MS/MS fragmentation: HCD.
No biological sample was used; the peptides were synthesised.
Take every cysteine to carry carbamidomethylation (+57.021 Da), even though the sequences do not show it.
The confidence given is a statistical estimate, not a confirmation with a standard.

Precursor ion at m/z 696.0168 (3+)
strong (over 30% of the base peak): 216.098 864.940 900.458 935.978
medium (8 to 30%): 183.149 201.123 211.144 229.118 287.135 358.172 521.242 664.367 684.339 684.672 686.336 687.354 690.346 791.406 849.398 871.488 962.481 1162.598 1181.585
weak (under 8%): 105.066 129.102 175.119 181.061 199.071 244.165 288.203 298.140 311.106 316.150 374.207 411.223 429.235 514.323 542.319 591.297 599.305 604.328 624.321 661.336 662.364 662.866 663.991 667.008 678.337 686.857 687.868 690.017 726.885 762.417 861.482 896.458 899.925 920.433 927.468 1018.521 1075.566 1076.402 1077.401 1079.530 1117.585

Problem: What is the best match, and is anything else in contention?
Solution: SQAAFEEMRTNYIKELR, probability 0.99

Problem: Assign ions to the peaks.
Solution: 175.119 -> y1 +R | 288.203 -> y2 +L | 662.364 -> y10 2+ | 726.885 -> y11 2+ +E | 791.406 -> y12 2+ +E | 864.940 -> y13 2+ +F | 900.458 -> y14 2+ +A | 935.978 -> y15 2+ +A | 624.321 -> y15 3+ | 667.008 -> y16 3+ +Q | 216.098 -> b2 +SQ | 287.135 -> b3 +A | 358.172 -> b4 +A | 899.925 -> b15 2+ | 927.468 -> y15-NH3 2+ | 199.071 -> b2-NH3 | 690.017 -> parent-H2O 3+ | 690.346 -> parent-NH3 3+ | 662.866 -> y10 2+ 13C